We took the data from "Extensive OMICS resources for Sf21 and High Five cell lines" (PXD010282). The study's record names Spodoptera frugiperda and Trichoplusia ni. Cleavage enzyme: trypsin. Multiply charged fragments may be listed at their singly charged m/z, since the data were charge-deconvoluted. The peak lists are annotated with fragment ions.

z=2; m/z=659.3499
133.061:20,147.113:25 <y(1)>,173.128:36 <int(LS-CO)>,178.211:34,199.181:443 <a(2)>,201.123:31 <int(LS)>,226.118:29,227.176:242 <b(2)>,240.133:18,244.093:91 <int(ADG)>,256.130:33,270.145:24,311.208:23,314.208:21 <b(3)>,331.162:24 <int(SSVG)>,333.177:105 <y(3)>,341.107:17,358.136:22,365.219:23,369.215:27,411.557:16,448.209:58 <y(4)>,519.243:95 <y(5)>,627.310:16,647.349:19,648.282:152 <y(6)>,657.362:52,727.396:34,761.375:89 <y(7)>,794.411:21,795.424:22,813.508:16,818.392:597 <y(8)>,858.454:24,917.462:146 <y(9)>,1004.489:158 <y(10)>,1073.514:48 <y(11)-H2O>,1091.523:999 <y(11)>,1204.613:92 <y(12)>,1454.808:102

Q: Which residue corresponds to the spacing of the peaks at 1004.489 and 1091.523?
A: Taking the difference yields 87.034, in agreement with serine (S), residue mass 87.032.

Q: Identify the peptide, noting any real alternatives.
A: ILSSVGIEADGEK
Reliability: very high
Next best: none